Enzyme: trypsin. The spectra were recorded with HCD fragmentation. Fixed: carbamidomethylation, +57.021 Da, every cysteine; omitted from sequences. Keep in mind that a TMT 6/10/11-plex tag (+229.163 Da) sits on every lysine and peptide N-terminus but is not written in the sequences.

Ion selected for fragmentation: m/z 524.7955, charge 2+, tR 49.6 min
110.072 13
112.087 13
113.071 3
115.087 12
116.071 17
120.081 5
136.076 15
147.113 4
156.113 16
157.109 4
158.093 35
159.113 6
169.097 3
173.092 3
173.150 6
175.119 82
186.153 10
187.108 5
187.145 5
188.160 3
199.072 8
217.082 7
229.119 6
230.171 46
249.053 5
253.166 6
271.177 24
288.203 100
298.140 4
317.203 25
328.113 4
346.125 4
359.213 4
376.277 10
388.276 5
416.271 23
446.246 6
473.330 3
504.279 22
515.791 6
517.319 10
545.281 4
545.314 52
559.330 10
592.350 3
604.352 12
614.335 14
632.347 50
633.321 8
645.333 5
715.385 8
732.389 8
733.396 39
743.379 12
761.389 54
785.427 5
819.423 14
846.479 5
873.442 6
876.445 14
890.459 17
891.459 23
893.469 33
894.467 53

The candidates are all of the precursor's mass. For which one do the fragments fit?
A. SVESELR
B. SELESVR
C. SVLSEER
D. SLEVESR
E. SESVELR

The answer is A.

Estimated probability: 98%
Identified fragments: 112.09 is immonium R-NH3, 157.11 is y1-H2O, 158.09 is y1-NH3, 175.12 is y1, 199.07 is int. ES-H2O, 217.08 is int. ES, 229.12 is int. VE, 230.17 is cleaved tag, 271.18 is y2-NH3, 288.20 is y2, 317.20 is b1, 328.11 is int. ESE-H2O, 346.13 is int. ESE, 388.28 is a2, 416.27 is b2, 504.28 is y4, 515.79 is precursor-H2O 2+, 517.32 is a3, 545.31 is b3, 604.35 is a4, 614.34 is b4-H2O, 632.35 is b4, 633.32 is y5, 732.39 is y6, 733.40 is a5, 743.38 is b5-H2O, 761.39 is b5